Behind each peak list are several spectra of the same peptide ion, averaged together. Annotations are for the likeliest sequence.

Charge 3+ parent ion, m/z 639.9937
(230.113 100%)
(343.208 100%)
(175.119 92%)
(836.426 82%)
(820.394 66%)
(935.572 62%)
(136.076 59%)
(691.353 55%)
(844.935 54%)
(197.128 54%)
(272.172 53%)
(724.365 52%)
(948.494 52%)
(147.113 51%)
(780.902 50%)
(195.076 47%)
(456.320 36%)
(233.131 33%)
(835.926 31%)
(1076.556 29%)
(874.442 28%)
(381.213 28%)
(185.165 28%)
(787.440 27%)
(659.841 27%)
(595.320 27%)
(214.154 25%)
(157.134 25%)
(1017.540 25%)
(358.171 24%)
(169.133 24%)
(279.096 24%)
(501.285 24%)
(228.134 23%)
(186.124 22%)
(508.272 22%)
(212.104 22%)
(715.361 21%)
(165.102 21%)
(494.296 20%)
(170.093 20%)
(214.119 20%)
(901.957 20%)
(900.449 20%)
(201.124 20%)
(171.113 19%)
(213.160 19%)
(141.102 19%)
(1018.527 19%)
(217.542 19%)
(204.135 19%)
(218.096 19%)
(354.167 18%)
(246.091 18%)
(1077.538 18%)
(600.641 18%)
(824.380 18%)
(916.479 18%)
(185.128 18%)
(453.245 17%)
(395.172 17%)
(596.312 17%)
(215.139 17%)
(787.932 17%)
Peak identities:
- y1, 175.119
- y2, 272.172
- y5, 691.353
- y6, 820.394
- y7, 948.494
- y8, 1076.556
- y9++, 595.320
- y10++, 659.841
- y11++, 724.365
- y12++, 780.902
- y13++, 844.935
- b2, 230.113
- b3, 358.171
- y11-H2O++, 715.361
- y13-H2O++, 835.926
- y13-NH3++, 836.426
- y14-NH3++, 900.449
- b2-H2O, 212.104
- b4-H2O, 453.245
Candidate sequences:
1. TQQIEELQKEW[Trp->Kynurenin]TQPR: 0.99
Calculated mass: 1916.9592 Da
Backbone bonds with an ion: 11 of 14
Species: Escherichia coli
Residues whose order the peaks leave open: T1-Q2, W11-Q13

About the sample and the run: The material is from Escherichia coli. Fragmentation | HCD.